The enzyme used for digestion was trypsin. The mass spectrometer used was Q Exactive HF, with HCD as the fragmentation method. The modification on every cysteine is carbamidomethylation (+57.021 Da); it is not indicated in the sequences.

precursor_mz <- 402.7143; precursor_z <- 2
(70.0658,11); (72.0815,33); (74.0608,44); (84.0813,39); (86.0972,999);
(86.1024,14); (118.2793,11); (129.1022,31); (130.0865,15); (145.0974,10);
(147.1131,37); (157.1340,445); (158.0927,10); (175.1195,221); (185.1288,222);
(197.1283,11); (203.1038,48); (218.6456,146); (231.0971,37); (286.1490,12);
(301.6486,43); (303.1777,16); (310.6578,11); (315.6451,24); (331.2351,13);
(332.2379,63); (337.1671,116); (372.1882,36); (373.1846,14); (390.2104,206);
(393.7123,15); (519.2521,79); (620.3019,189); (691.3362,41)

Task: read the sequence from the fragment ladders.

Charge 2+ and m/z 402.7143 put the neutral mass of the precursor at 803.414 Da.

Reading from the C-terminal end, the y series starts at water plus a proton (19.018):
y1 175.1195: +156.1017 = R
y2 303.1777: +128.0582 = Q
y3 390.2104: +87.0327 = S
y4 519.2521: +129.0417 = E
y5 620.3019: +101.0498 = T
y6 691.3362: +71.0343 = A
Subtract the last y ion from the whole peptide (MH+): 113.09 = L/I

Match: LATESQR, calculated mass 803.414 Da. The ladders do not distinguish L from I.

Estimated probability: 99%
What each peak is: 74.06 = immonium T, 86.10 = immonium L/I, 157.13 = a2, 158.09 = y1-NH3, 175.12 = y1, 185.13 = b2, 203.10 = int(TE-CO), 231.10 = int(TE), 286.15 = y2-NH3, 301.65 = y5-H2O++, 303.18 = y2, 310.66 = y5++, 337.17 = y6-H2O++, 373.18 = y3-NH3, 390.21 = y3, 393.71 = parent-H2O++, 519.25 = y4, 620.30 = y5, 691.34 = y6